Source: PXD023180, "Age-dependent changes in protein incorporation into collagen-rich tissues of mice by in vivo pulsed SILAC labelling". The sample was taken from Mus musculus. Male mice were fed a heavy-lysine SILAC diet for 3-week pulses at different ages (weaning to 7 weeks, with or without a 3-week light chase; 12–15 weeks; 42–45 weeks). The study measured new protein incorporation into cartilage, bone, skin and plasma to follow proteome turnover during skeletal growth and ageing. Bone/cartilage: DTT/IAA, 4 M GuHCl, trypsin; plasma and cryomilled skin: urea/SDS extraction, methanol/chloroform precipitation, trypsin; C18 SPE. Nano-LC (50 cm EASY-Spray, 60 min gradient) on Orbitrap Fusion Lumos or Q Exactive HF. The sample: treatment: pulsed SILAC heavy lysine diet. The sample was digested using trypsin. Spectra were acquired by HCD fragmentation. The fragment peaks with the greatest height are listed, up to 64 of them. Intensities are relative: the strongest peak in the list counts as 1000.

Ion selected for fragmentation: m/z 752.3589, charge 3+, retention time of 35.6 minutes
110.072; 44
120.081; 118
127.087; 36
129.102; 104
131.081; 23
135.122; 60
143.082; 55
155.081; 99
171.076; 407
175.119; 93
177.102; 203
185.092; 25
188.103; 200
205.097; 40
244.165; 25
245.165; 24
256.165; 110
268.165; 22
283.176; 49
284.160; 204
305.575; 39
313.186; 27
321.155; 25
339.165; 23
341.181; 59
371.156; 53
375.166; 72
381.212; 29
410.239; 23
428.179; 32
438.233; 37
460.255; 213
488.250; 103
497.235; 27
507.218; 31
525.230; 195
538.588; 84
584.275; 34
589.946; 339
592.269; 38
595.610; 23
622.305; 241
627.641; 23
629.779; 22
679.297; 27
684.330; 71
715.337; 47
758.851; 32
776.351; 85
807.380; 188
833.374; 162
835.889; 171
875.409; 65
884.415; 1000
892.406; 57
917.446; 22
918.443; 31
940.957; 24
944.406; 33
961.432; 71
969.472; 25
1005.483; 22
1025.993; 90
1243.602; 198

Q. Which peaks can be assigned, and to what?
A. 175.119 -> y1 +R; 592.269 -> y6; 679.297 -> y7 +S; 776.351 -> y8 +P; 833.374 -> y9 +G; 961.432 -> y10 +Q; 1243.602 -> y13 +PGK; 622.305 -> y13²⁺; 715.337 -> y15²⁺ +GE; 758.851 -> y16²⁺ +S; 807.380 -> y17²⁺ +P; 835.889 -> y18²⁺ +G; 884.415 -> y19²⁺ +P; 940.957 -> y20²⁺ +L; 969.472 -> y21²⁺ +G; 1025.993 -> y22²⁺ +P[Oxidation]; 684.330 -> y22³⁺; 205.097 -> b2 +GF; 375.166 -> b4 +P[Oxidation]G; 488.250 -> b5 +L; 944.406 -> y10-NH3; 875.409 -> y19-H2O²⁺; 177.102 -> a2; 460.255 -> a5; 127.087 -> internal PG-CO; 143.082 -> internal P[Oxidation]G-CO; 155.081 -> internal PG; 171.076 -> internal P[Oxidation]G; 185.092 -> internal PS; 268.165 -> internal GLP; 283.176 -> internal PGK; 284.160 -> internal P[Oxidation]GL; 339.165 -> internal PGPS; 371.156 -> internal PSGE; 381.212 -> internal P[Oxidation]GLP; 438.233 -> internal P[Oxidation]GLPG; 525.230 -> internal PGPSGE; 120.081 -> immonium F

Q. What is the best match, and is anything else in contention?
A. GFP[Oxidation]GLPGPSGEPGKQGPSGSSGER
Confidence: 90%